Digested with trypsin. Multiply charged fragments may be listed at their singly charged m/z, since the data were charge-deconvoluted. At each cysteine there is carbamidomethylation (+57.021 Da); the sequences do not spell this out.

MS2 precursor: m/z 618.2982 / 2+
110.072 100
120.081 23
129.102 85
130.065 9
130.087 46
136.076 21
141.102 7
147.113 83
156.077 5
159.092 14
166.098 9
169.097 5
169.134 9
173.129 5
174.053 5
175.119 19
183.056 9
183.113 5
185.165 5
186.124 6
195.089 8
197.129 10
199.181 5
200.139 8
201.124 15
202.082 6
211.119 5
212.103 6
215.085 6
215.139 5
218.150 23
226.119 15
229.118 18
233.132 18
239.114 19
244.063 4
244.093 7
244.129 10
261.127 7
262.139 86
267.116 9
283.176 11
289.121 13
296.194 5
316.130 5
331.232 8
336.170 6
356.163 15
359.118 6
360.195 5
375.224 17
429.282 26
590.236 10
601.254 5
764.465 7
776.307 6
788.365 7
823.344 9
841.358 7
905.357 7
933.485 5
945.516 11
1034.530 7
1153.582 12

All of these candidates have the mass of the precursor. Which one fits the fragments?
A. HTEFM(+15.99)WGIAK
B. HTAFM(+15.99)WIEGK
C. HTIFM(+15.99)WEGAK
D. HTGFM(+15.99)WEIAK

HTGFM(+15.99)WEIAK, listed as D. Per candidate, the matched b and y ions number 5 for A, 2 for B, 3 for C and 7 for D.

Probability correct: 0.99
Peak annotations:
110.072  immonium H
129.102  y1-H2O
147.113  y1
130.087  y1-NH3
218.150  y2
120.081  immonium F
239.114  b2
201.124  y2-NH3
159.092  immonium W
590.236  b5
200.139  y2-H2O
331.232  y3
905.357  b7
841.358  b7-CH4SO
1034.530  y9-CH4SO
776.307  b6
211.119  a2
933.485  y8-CH4SO